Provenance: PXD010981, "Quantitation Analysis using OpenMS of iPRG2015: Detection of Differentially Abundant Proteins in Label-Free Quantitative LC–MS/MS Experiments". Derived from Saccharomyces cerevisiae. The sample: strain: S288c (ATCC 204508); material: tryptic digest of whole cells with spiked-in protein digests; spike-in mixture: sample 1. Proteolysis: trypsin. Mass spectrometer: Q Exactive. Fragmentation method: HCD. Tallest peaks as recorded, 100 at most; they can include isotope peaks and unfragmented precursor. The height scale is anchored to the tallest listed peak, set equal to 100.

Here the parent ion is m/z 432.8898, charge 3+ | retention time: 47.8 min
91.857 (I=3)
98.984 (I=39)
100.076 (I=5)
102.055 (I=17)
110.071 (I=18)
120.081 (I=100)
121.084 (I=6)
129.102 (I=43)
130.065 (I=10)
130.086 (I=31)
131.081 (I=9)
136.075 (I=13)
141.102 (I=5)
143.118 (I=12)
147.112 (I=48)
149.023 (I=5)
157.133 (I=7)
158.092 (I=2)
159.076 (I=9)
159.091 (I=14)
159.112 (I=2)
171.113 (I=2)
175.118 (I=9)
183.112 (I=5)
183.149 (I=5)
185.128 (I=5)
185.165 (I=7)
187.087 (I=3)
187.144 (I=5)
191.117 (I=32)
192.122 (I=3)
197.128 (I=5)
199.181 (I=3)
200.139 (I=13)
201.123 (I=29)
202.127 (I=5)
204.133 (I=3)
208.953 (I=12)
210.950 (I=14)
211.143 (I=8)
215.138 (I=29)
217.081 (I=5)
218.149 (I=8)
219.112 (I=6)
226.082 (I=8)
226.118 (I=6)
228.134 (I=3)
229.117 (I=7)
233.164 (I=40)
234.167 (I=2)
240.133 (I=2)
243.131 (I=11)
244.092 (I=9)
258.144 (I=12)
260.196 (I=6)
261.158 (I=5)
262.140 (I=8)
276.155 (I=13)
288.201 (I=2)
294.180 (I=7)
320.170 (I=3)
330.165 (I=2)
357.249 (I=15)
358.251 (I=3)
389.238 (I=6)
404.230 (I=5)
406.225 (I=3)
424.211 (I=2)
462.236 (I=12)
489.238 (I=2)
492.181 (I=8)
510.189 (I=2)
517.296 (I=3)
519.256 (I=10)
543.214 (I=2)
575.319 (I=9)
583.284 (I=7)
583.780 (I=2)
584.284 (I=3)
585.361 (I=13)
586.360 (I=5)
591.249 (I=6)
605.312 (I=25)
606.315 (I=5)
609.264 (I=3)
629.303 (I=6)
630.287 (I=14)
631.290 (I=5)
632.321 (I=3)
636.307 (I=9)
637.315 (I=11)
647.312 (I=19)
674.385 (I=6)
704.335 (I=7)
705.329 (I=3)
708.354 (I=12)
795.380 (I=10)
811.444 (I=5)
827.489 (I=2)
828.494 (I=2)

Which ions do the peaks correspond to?
147.112 -> y1 | 276.155 -> y2 | 462.236 -> y3 | 575.319 -> y4 | 674.385 -> y5 | 811.444 -> y6 | 406.225 -> y6++ | 243.131 -> b2 | 129.102 -> y1-H2O | 130.086 -> y1-NH3 | 258.144 -> y2-H2O | 519.256 -> y8-NH3++ | 583.284 -> y9-H2O++ | 704.335 -> b6-H2O | 215.138 -> a2 | 510.189 -> int ENEH | 102.055 -> Imm-E | 110.071 -> Imm-H | 159.091 -> Imm-W | 583.780 -> y9-H2O++ isotope | 584.284 -> y9-H2O++ 2nd isotope

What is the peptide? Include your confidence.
{"IENEHVIWEK": "high"}

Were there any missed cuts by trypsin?
No, none.

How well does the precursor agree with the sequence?
Theoretical m/z = 432.8909, thus error = -2.6 ppm.